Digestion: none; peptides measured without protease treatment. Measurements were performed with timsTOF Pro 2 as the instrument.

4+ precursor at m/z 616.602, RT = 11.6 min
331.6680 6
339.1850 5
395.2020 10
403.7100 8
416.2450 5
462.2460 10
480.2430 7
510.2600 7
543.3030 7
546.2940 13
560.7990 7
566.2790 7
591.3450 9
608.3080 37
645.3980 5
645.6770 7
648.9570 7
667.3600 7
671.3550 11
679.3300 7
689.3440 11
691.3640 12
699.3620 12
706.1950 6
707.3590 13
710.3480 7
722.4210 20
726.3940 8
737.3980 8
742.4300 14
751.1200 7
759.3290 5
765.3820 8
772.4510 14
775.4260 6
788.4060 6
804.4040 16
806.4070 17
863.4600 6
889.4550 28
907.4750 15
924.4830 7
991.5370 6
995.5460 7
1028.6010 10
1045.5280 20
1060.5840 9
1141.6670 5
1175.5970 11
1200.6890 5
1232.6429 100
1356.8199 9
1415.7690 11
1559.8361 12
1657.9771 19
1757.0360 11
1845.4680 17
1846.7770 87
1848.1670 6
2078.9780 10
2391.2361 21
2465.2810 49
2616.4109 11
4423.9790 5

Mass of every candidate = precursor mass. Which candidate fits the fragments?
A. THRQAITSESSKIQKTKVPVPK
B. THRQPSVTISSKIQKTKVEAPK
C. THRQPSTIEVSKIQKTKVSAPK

Answer: B, THRQPSVTISSKIQKTKVEAPK. Count of matched b and y ions: 3 for A, 14 for B and 4 for C.

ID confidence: near certain, 99%
Fragment matches: {"395.2020": "b3", "403.7100": "b7++", "416.2450": "int ISSK", "543.3030": "y5", "591.3450": "y21++++", "689.3440": "b6-H2O", "707.3590": "b6", "722.4210": "y13++", "742.4300": "y20+++", "772.4510": "y7", "788.4060": "b7-H2O", "806.4070": "b7", "889.4550": "b8-H2O", "907.4750": "b8", "1028.6010": "y9", "1141.6670": "y10", "1356.8199": "y12", "1657.9771": "y15", "1757.0360": "y16"}